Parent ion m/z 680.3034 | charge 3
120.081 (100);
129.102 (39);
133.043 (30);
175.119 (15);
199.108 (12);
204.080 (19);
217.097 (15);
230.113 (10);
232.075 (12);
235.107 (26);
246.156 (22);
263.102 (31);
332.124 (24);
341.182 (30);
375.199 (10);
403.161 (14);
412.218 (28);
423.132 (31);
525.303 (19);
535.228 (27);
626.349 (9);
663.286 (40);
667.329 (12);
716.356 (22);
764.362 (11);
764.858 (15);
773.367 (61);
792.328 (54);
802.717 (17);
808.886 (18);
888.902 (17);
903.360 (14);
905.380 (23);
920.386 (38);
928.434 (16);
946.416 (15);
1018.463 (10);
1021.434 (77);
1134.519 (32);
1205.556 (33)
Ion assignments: 175.119 y1, 246.156 y2, 375.199 y3, 535.228 y4, 663.286 y5, 792.328 y6, 920.386 y7, 1021.434 y8, 1134.519 y9, 1205.556 y10, 667.329 y11²⁺, 773.367 y13²⁺, 808.886 y14²⁺, 888.902 y15²⁺, 946.416 y16²⁺, 263.102 b2, 423.132 b3, 905.380 b8, 1018.463 b9, 903.360 y7-NH3, 764.362 y13-H2O²⁺, 764.858 y13-NH3²⁺, 235.107 a2, 204.080 int. C[+57.0215]A-CO, 230.113 int. TQ, 232.075 int. C[+57.0215]A, 341.182 int. PDK, 412.218 int. APDK, 525.303 int. PDKAI, 626.349 int. PDKAIT, 120.081 imm. F, 133.043 imm. C(cam)
Proposed sequence: FDC[+57.0215]APDKAITQEQC[+57.0215]EAR
Estimated probability: 99%
Modified residues: carbamidomethylation on C3 and carbamidomethylation on C14; Elemental formula: C83H131N25O31S2; Theoretical neutral mass: 2037.8884 Da; Error: -0.0 ppm; Explained intensity: 85%; Bonds covered: 15 of 16; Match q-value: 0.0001

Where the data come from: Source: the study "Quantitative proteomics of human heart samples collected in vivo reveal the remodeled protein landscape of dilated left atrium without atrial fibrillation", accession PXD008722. Species sampled: Homo sapiens. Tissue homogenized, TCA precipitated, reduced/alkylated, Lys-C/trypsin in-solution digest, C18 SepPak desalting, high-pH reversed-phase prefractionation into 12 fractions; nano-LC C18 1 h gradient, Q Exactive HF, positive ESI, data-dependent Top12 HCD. Conditions of this sample: material: right atrium biopsy; clinical group: mitral valve regurgitation; fraction: 4. Digested with trypsin. Fragmentation was carried out by HCD.